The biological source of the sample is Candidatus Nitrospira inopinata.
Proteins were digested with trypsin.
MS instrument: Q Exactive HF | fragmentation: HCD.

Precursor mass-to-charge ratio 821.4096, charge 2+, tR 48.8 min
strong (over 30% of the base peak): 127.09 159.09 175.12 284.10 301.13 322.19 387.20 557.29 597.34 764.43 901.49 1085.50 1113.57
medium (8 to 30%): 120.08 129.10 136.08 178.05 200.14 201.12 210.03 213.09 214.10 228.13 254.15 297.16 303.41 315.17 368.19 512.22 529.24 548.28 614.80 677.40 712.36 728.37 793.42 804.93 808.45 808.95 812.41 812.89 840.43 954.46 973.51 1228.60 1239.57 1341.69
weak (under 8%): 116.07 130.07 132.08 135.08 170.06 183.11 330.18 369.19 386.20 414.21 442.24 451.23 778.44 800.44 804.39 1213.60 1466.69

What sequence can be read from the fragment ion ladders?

The 2+ precursor ion, m/z 821.4096, has neutral mass 1640.805 Da.

y series | from C-terminus | start H2O + H+ (19.018):
y1 175.12: +156.10 = R
y2 322.19: +147.07 = F
y3 451.23: +129.04 = E
y5 677.40: +226.17 = tentatively L/I + L/I
y6 764.43: +87.03 = S
y7 901.49: +137.06 = H
y9 1113.57: +212.08 = possibly D + P (order not shown)
y10 1228.60: +115.03 = D
y11 1341.69: +113.09 = L/I
Spacing between the final y ion and MH+: 300.12 = possibly H + Y, or N + W (order not shown)

b ions read from the N-terminal end; the starting point is a proton (1.007):
b2 301.13: +300.12 = possibly H + Y, or N + W (order not shown)
b3 414.21: +113.08 = L/I
b4 529.24: +115.03 = D

What the steps support is {300.12}LD{212.08}HS{226.17}EFR; they leave the rest open. Each L may be isoleucine.

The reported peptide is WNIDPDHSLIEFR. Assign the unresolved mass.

Gap 300.12 -> WN (300.122)
Gap 212.08 -> PD (212.080)
Gap 226.17 -> LI (226.168)
Its calculated mass is 1640.795 Da, and the precursor gives 1640.805.

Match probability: 99%
What each peak is: y9 (1113.57); y7 (901.49); W immonium (159.09); b2 (301.13); y1 (175.12); b2-NH3 (284.10); y2 (322.19); y9++ (557.29); y6 (764.43); internal NI (228.13); prec-NH3++ (812.89); y10 (1228.60); b4-NH3 (512.22); F immonium (120.08); internal NI-CO (200.14); internal SL (201.12); y10++ (614.80); y12++ (728.37); y9-H2O++ (548.28); y5 (677.40); internal DP (213.09); prec-H2O++ (812.41); y11 (1341.69); b4 (529.24); y3 (451.23); internal SL-H2O (183.11); b3 (414.21); y7-H2O++ (442.24)